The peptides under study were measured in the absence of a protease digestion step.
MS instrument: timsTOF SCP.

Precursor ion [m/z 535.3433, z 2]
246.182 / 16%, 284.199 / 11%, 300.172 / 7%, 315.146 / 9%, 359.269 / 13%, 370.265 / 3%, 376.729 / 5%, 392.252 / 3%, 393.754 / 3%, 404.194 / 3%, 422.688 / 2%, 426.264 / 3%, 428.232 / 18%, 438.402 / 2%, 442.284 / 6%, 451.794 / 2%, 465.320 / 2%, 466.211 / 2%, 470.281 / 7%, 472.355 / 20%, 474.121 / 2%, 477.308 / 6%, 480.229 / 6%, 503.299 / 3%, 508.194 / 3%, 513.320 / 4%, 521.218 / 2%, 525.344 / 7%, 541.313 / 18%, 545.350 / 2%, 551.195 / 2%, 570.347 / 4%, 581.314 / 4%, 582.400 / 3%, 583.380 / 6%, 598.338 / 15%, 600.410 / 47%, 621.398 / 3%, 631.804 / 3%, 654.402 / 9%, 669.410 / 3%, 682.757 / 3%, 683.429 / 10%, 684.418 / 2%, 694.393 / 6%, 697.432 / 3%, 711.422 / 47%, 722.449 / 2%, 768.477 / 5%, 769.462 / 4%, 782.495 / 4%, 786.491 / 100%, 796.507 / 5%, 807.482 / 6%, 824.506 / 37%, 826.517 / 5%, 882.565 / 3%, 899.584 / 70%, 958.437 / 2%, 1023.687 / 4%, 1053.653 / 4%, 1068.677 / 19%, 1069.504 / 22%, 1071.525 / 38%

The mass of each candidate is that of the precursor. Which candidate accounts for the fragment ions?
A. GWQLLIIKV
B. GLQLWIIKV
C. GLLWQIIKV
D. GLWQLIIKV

C, namely GLLWQIIKV.

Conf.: 99%
Assignments: y6 (786.491), y7 (899.584), y5 (600.410), b6 (711.422), b7 (824.506), y4 (472.355), int LWQ (428.232), int LLWQ (541.313), y2 (246.182), b5 (598.338), y3 (359.269), b3 (284.199), a6 (683.429), int WQ (315.146), b4 (470.281), int LW (300.172), a4 (442.284), b6-17 (694.393), b7-17 (807.482), y5-17 (583.380), a7 (796.507), b5-17 (581.314), a5 (570.347), y6-17 (769.462), y7-17 (882.565), y6^2+ (393.754)